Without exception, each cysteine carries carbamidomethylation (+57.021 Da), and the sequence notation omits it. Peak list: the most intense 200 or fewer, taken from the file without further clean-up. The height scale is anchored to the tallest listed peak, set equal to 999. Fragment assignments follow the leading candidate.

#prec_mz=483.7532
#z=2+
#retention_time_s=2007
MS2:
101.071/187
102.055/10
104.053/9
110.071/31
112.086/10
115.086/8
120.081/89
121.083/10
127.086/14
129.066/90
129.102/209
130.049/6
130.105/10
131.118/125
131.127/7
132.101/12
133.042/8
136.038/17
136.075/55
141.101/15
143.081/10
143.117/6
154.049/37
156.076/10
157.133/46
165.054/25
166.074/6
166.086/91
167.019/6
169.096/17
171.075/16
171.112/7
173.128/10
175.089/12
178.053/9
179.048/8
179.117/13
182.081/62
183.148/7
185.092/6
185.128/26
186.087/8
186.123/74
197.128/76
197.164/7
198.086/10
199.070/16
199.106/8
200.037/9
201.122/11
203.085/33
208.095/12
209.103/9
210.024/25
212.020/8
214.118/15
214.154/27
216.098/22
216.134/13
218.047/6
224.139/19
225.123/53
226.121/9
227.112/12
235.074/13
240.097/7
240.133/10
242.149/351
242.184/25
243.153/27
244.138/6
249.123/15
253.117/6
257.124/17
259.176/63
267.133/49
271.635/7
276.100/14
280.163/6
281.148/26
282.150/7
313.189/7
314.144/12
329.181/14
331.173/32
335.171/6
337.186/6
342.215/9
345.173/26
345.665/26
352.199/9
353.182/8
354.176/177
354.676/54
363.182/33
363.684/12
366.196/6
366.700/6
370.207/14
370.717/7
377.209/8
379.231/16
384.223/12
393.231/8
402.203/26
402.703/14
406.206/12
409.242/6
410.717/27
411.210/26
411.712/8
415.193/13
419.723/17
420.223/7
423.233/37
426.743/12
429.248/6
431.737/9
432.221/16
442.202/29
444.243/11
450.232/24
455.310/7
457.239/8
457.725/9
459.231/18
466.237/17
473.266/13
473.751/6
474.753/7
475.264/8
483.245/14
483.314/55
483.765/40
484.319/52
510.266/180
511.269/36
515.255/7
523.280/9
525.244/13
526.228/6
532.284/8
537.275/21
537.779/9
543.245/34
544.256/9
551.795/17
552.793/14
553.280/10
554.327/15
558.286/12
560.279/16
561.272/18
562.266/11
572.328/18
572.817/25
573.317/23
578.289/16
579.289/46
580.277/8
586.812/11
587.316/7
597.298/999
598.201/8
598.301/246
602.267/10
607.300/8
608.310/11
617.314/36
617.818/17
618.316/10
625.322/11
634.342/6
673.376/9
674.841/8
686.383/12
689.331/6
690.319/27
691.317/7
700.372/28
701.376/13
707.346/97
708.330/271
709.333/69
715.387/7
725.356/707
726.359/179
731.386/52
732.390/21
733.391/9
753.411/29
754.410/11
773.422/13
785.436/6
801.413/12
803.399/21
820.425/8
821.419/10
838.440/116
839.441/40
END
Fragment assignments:
y_5	597.298
y_6	725.356
b_3	242.149
y_6-NH3	708.330
y_5 M+1	598.301
a_2	101.071
y_4	510.266
y_6 M+1	726.359
y_6-H2O(2+)	354.176
y_7	838.440
y_6-H2O	707.346
y_1	166.086
b_2	129.066
imm. F	120.081
y_6-NH3 M+1	709.333
y_6-H2O(2+) M+1	354.676
y_2	267.133
y_5-H2O	579.289
internal AL-CO	157.133
y_7 M+1	839.441
y_3	423.233
y_4 M+1	511.269
y_6(2+)	363.182
internal SSR	331.173
b_7	700.372
b_3 M+1	243.153
a_3	214.154
y_7-H2O(2+)	410.717
internal AL	185.128
y_7-NH3(2+)	411.210
internal QS	216.098
b_3-H2O	224.139
internal QSSR	459.231
y_7(2+)	419.723
internal SSRT	432.221
y_2-H2O	249.123
b_4	370.207
internal LQS	329.181
b_7 M+1	701.376
a_8	773.422
b_8	801.413
y_3-NH3	406.206
y_6(2+) M+1	363.684
y_7-NH3	821.419
imm. R-NH3	112.086
internal QS-H2O	198.086
imm. F M+1	121.083
b_4-H2O	352.199
a_4	342.215
b_5	457.239
y_7-H2O	820.425
y_7-NH3(2+) M+1	411.712
b_4-NH3	353.182
parent-H2O(2+)	474.753
y_7(2+) M+1	420.223
a_5	429.248
internal SR	244.138
Possible identities:
- GALQSSRTF, 0.99
Modified residues: none | Elemental formula: C41H67N13O14 | Precursor error: -1.2 ppm | Explained intensity: 64% | Cleavages seen: 7 of 8 | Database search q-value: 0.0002 | Species: Homo sapiens | Observed mass: 965.492 Da

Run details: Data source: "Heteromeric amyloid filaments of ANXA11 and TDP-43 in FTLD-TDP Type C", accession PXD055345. Organism(s): Homo sapiens. The sample: material: prefrontal cortex, sarkosyl-insoluble filament extract; clinical group: FTLD-TDP type C; extract: sarkosyl-insoluble, chymotrypsin digest; fraction: 2. Proteins were proteolysed with chymotrypsin. Fragmentation was carried out by HCD, with Q Exactive Plus as the instrument.